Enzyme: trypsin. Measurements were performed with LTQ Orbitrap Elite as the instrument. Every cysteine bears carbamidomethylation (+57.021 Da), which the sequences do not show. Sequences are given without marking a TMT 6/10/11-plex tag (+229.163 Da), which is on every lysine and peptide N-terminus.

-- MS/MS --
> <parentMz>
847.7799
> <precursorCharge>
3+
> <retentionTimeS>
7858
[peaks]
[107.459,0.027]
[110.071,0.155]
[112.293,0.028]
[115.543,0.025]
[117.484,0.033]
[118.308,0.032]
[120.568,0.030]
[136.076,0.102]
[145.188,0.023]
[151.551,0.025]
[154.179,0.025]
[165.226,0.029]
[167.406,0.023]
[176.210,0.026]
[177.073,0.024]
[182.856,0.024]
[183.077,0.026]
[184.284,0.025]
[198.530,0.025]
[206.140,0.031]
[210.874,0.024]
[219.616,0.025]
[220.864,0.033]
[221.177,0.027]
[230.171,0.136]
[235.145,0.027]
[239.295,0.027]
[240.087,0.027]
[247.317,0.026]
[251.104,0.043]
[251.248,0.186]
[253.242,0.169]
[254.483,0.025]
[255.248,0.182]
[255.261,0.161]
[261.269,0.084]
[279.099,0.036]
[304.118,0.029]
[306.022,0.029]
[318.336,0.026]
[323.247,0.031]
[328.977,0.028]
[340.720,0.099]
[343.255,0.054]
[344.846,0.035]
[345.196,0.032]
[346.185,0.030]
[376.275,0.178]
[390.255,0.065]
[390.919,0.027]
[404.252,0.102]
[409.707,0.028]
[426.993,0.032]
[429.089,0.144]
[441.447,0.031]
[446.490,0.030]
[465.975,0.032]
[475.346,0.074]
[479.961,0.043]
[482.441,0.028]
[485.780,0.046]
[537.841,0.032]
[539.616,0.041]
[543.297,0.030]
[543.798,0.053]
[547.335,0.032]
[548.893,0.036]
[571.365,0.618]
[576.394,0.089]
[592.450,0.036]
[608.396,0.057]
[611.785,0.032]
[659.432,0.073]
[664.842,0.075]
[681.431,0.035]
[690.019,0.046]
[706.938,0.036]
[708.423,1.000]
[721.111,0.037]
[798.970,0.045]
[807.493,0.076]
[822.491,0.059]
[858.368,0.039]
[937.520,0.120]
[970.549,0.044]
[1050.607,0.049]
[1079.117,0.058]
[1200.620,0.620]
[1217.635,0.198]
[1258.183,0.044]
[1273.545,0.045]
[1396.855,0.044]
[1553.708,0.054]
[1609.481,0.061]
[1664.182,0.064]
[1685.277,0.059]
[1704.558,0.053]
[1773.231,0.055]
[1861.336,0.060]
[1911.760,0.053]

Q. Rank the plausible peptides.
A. LIDHVYDDQVIDYM(ox)TVK
ID confidence: 0.99

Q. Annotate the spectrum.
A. H immonium 110.071, Y immonium 136.076, intact tag 230.171, int(YD-CO) 251.104, int(YD) 279.099, b1 343.255, y1 376.275, b5 2+ 404.252, y2 475.346, b6 2+ 485.780, b7 2+ 543.297, b3 571.365, y3 576.394, y4-CH4SO 659.432, b9 2+ 664.842, b4 708.423, b5 807.493, y5-CH4SO 822.491, y6-CH4SO 937.520, b6 970.549, y7-CH4SO 1050.607, b8 1200.620

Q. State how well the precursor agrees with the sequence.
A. By calculation the m/z is 847.7819, which means an error of -2.3 ppm.

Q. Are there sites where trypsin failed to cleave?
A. No.

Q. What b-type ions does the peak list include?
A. b1, b3, b4, b5, b6, b7, b8 and b9.

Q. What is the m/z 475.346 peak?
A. That's y2 at m/z 475.346, in other words the last 2 residues (VK), charge 1+.